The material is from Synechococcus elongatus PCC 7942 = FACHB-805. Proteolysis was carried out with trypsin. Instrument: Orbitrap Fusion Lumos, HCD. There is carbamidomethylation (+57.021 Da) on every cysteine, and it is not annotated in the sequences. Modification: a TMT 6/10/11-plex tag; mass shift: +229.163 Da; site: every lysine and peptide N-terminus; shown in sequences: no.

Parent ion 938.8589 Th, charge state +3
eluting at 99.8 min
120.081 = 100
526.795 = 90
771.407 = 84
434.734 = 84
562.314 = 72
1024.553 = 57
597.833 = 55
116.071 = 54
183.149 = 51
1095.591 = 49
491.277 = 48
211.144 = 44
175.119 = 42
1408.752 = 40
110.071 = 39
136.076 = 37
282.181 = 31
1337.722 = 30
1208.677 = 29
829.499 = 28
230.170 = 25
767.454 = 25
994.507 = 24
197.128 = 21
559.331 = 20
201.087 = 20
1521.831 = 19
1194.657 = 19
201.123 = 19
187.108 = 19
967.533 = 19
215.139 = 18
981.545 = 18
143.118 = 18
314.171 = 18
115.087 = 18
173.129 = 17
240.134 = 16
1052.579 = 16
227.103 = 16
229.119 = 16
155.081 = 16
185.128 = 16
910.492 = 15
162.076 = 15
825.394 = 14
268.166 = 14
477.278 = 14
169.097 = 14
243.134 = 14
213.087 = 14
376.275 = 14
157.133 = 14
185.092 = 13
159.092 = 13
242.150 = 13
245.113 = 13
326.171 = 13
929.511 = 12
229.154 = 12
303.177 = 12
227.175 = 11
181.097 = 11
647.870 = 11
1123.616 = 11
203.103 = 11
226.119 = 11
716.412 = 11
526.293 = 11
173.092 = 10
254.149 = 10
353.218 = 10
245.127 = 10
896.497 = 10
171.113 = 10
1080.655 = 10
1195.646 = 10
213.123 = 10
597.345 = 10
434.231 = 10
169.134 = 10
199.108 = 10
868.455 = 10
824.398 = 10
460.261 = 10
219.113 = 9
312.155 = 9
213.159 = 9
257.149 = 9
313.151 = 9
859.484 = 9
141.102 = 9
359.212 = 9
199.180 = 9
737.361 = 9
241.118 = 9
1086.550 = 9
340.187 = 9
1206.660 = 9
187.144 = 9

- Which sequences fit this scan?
  TVEPDPIAAAVLAELAGAEGITAHLR, 99%

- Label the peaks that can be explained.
  175.119 -> y1, 597.345 -> y5, 767.454 -> y7, 896.497 -> y8, 967.533 -> y9, 1024.553 -> y10, 1095.591 -> y11, 1208.677 -> y12, 1337.722 -> y13, 1408.752 -> y14, 1521.831 -> y15, 559.331 -> b3, 771.407 -> b5, 868.455 -> b6, 981.545 -> b7, 1052.579 -> b8, 1123.616 -> b9, 1194.657 -> b10, 242.150 -> internal AAV, 282.181 -> internal PIA, 314.171 -> internal LAE, 326.171 -> internal VEP, 353.218 -> internal PIAA, 110.071 -> imm(H), 230.170 -> whole tag, 1195.646 -> b10 13C